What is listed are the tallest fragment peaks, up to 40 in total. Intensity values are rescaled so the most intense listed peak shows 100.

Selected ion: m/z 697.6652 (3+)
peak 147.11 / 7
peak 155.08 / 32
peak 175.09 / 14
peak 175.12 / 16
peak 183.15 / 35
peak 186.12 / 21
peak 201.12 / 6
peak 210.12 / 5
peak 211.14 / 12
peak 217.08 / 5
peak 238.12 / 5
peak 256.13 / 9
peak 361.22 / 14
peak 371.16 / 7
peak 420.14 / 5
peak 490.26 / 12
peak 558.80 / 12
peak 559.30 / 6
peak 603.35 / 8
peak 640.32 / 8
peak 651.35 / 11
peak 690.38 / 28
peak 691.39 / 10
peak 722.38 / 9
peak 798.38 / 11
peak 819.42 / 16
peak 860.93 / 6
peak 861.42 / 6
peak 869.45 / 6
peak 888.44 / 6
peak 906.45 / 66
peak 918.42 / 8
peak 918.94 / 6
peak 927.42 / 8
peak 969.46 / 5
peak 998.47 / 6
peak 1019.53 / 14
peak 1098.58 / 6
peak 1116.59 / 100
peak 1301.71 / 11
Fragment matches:
m/z 155.08: b2
m/z 175.12: y1
m/z 183.15: internal-PI-CO
m/z 186.12: internal-GK
m/z 201.12: internal-IS
m/z 211.14: internal-PI
m/z 217.08: internal-TD
m/z 238.12: b3-H2O
m/z 256.13: b3
m/z 361.22: y3
m/z 371.16: b4
m/z 420.14: internal-C[Carbamidomethyl]GW[Oxidation]
m/z 490.26: y4
m/z 558.80: y10^2+
m/z 603.35: y5
m/z 651.35: y12^2+
m/z 690.38: y6
m/z 819.42: y7
m/z 860.93: y15^2+
m/z 888.44: y8-H2O
m/z 906.45: y8
m/z 918.42: y16^2+
m/z 1019.53: y9
m/z 1098.58: y10-H2O
m/z 1116.59: y10
m/z 1301.71: y12
First choice: GPTDC[Carbamidomethyl]GW[Oxidation]GKPISESLESVR
ID confidence: leaning, 75%
Close rivals: none found
Observed mass: 2089.974 Da

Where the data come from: Taxonomy: Homo sapiens. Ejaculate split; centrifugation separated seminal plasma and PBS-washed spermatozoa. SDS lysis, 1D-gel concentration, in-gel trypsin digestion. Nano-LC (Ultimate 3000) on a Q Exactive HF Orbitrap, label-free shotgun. Sample conditions: material: spermatozoa; clinical group: healthy normozoospermic fertile. The protein sample was treated with trypsin for digestion. The instrument was Q Exactive HF.